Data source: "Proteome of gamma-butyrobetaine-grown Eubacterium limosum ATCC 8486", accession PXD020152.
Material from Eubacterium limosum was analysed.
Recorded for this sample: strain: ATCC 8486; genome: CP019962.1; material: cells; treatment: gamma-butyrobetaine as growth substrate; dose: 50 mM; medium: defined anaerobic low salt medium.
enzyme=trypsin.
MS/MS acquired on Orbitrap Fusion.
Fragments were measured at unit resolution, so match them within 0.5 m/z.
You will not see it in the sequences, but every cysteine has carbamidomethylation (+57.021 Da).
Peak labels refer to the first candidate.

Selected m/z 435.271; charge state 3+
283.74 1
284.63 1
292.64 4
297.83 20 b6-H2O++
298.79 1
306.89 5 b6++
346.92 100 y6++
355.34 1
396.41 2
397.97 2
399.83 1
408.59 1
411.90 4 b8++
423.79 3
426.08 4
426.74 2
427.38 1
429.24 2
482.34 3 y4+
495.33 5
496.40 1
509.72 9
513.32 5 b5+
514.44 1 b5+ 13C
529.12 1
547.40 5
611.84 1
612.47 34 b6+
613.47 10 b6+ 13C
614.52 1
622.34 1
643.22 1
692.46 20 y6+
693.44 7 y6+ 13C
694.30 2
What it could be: {"KLGITVPIYATK": "secure, 99%"}
PTMs: none; Matched intensity: 79%; Residues the ladder does not order: K1-T5, P7-I8, Y9-K12